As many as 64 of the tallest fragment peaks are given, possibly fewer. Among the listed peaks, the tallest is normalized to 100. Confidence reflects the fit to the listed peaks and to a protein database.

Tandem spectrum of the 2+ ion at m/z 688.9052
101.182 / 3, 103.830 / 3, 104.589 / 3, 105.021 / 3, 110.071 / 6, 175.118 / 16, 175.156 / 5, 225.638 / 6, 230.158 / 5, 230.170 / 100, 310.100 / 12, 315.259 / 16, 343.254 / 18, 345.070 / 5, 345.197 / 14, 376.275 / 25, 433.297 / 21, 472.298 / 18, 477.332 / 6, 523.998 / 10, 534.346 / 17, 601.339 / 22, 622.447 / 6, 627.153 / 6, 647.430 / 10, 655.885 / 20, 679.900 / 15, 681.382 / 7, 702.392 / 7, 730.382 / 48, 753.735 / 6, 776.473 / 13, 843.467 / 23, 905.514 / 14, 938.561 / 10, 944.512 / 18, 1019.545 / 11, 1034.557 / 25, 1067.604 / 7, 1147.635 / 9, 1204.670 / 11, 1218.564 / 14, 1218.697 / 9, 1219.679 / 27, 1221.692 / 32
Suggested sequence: [+229.1629]-IEEELTGK[+229.1629]
Certainty: almost certain
Elemental formula: C55[13C]8H107N11[15N]2O20; Theoretical neutral mass: 1375.7964 Da; Matched intensity: 59%; Bond coverage: 7 of 7; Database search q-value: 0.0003; Protein: Nuclear pore complex protein Nup85 (NUP85, A0A8C0RWU8); Residues: 85-92; Neutral mass: 1375.796 Da
What each peak is: 230.170 -> tag ion, 315.259 -> a1, 343.254 -> b1, 376.275 -> y1, 433.297 -> y2, 472.298 -> b2, 534.346 -> y3, 601.339 -> b3, 647.430 -> y4, 679.900 -> parent-H2O++, 730.382 -> b4, 776.473 -> y5, 843.467 -> b5, 905.514 -> y6, 944.512 -> b6, 1034.557 -> y7

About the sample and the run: Organism of origin: Canis lupus familiaris. Sample conditions: strain: MDCK-II. enzyme=trypsin. Measured on Orbitrap Fusion Lumos.